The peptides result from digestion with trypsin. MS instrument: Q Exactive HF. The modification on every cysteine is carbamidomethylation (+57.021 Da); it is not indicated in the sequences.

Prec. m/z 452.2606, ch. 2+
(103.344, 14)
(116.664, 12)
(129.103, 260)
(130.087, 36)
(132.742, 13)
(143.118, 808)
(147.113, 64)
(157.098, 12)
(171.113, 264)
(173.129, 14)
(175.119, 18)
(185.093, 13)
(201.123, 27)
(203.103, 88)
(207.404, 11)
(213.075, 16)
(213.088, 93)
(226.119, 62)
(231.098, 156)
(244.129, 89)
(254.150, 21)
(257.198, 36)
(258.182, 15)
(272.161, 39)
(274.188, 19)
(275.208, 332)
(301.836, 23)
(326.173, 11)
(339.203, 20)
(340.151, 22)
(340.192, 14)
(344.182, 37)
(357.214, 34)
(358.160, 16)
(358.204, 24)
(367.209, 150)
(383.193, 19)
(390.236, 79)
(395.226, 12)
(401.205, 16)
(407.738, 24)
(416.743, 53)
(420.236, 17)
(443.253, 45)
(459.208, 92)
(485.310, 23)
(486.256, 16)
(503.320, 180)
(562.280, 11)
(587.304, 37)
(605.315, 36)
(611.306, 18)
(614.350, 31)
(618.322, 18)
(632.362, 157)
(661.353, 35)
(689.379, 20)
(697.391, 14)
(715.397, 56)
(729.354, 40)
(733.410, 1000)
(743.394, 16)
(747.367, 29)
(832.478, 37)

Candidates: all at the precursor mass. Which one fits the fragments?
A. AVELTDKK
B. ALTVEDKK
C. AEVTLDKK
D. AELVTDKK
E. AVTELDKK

Option E. Compare the matched b and y ions: 8 for A, 5 for B, 7 for C, 5 for D and 12 for E.

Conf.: 0.99
Annotated peaks:
147.113 → y1
275.208 → y2
390.236 → y3
503.320 → y4
632.362 → y5
733.410 → y6
367.209 → y6^2+
832.478 → y7
416.743 → y7^2+
171.113 → b2
272.161 → b3
401.205 → b4
129.103 → y1-18
130.087 → y1-17
257.198 → y2-18
258.182 → y2-17
485.310 → y4-18
614.350 → y5-18
715.397 → y6-18
358.204 → y6-18^2+
407.738 → y7-18^2+
254.150 → b3-18
383.193 → b4-18
611.306 → b6-18
143.118 → a2
443.253 → precursor-18^2+
173.129 → int VT-28
201.123 → int VT
203.103 → int TE-28
213.088 → int TE-18
231.098 → int TE
244.129 → int DK
326.173 → int TEL-18
340.151 → int ELD-18
344.182 → int TEL
357.214 → int LDK
358.160 → int ELD
459.208 → int TELD
486.256 → int ELDK